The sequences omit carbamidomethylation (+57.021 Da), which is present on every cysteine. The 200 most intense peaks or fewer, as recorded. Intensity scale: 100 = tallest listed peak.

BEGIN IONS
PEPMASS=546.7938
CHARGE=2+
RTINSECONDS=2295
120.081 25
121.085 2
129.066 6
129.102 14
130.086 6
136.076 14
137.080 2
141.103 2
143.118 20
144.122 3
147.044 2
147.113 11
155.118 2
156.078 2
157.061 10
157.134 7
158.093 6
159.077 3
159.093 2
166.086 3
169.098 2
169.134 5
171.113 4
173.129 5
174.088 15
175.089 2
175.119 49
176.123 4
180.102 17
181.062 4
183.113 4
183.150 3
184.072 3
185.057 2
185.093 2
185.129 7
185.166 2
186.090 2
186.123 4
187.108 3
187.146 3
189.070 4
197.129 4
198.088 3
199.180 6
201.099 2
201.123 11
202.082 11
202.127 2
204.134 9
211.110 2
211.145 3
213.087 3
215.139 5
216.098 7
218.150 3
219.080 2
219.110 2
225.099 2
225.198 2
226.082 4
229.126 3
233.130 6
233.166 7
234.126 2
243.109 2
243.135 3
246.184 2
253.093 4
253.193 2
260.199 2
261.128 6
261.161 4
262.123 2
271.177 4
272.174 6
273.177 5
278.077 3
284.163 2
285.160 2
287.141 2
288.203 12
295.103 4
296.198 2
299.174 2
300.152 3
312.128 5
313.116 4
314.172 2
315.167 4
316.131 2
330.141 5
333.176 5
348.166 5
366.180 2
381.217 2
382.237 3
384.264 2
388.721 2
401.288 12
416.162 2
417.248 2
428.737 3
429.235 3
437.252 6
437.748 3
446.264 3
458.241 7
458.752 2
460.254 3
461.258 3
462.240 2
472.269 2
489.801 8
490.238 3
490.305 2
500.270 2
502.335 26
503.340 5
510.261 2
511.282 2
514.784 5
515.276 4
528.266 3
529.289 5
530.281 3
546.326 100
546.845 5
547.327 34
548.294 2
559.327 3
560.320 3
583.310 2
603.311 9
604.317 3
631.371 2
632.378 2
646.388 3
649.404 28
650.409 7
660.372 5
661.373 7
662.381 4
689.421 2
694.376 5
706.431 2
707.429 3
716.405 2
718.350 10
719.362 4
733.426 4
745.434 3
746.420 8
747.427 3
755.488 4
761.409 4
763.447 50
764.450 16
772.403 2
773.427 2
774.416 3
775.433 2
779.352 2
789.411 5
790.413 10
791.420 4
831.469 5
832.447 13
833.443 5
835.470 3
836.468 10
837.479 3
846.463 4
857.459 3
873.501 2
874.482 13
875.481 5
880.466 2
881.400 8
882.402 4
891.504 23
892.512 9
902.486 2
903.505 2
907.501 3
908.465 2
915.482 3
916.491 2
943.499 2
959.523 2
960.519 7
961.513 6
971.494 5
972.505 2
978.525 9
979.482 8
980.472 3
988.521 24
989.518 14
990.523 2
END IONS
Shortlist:
  NSQNFTLLR - confident
Chemical formula: C47H77N15O15 | Theoretical neutral mass: 1091.5724 Da | Precursor mass error: +0.6 ppm | Matched intensity: 34% | Backbone bonds with an ion: 7 of 8 | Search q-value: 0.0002 | Precursor neutral mass: 1091.573 Da
Peak identities: 120.081 [F immonium] | 121.085 [F immonium iso1] | 158.093 [y1-NH3] | 174.088 [a2] | 175.089 [a2 iso1] | 175.119 [y1] | 176.123 [y1 iso1] | 184.072 [b2-H2O] | 185.057 [b2-NH3] | 187.146 [int. TL-CO] | 197.129 [int. TL-H2O] | 198.088 [int. SQ-H2O] | 202.082 [b2] | 215.139 [int. TL] | 216.098 [int. SQ] | 243.109 [int. QN] | 271.177 [y2-NH3] | 288.203 [y2] | 312.128 [b3-H2O] | 313.116 [b3-NH3] | 330.141 [b3] | 384.264 [y3-NH3] | 401.288 [y3] | 437.252 [y7-H2O^2] | 437.748 [y7-NH3^2] | 502.335 [y4] | 503.340 [y4 iso1] | 632.378 [y5-NH3] | 649.404 [y5] | 650.409 [y5 iso1] | 745.434 [y6-H2O] | 746.420 [y6-NH3] | 747.427 [y6-NH3 iso1] | 763.447 [y6] | 764.450 [y6 iso1] | 873.501 [y7-H2O] | 874.482 [y7-NH3] | 875.481 [y7-NH3 iso1] | 891.504 [y7] | 892.512 [y7 iso1] | 960.519 [y8-H2O]
Likely also present: MGIETVAVDR (2+), giving 189.070 [b2] | 460.254 [y4] | 660.372 [y6] | 789.411 [y7] | 959.523 [y9]

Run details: Recorded for this sample: organism: Metallosphaera javensis; material: whole cells; treatment: none (host monoculture). Digested with trypsin. Fragmentation was carried out by HCD, with Orbitrap Exploris 480 as the instrument.